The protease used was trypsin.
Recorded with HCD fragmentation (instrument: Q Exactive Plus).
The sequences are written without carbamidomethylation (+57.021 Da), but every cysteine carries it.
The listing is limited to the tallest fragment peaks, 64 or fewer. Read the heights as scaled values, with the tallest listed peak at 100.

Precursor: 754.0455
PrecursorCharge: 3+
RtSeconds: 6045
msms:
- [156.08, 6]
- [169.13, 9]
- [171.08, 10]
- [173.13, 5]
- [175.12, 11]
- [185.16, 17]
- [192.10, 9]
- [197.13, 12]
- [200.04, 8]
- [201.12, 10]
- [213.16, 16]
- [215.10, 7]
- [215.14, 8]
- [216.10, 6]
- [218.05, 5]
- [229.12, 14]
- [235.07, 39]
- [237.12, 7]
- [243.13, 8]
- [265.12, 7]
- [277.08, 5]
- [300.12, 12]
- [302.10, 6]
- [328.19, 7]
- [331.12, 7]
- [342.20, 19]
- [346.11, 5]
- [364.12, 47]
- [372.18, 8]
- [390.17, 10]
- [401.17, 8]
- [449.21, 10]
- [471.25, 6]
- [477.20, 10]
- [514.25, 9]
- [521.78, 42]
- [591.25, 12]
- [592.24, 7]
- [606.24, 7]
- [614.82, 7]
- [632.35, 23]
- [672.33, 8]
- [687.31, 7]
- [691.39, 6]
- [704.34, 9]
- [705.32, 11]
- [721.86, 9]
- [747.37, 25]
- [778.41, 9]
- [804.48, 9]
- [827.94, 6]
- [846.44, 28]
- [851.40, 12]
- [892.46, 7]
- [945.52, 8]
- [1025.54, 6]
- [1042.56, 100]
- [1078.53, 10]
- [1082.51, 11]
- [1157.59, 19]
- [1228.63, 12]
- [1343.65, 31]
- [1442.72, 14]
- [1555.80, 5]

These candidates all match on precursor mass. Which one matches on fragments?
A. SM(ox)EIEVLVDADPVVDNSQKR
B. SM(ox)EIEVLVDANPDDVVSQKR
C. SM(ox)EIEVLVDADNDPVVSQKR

A, peptide SM(ox)EIEVLVDADPVVDNSQKR. Counting the matched b and y ions gives 22 for A, 17 for B and 19 for C.

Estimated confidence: confident
Identified fragments:
y9: 1042.56
b3: 364.12
y9++: 521.78
b2: 235.07
y12: 1343.65
y7: 846.44
y6: 747.37
y5: 632.35
internal IEV: 342.20
y10: 1157.59
internal VL-CO: 185.16
internal VL: 213.16
internal EV: 229.12
y13: 1442.72
b3-CH4SO: 300.12
internal PV: 197.13
y11: 1228.63
y1: 175.12
b2-CH4SO: 171.08
internal EV-CO: 201.12
b4: 477.20
a4: 449.21
y19-NH3++: 1078.53
y13++: 721.86
internal PV-CO: 169.13
y14++: 778.41
internal EIE: 372.18
internal EI: 243.13
y12++: 672.33
internal VDAD: 401.17
internal EI-CO: 215.14
y8: 945.52
internal LVD: 328.19
y16++: 892.46
b5: 606.24
y11++: 614.82
internal VD: 215.10
internal EIEV: 471.25
internal SQ: 216.10
y9-NH3: 1025.54
y15++: 827.94
internal DAD: 302.10
b3-H2O: 346.11
y14: 1555.80
internal M(ox)E: 277.08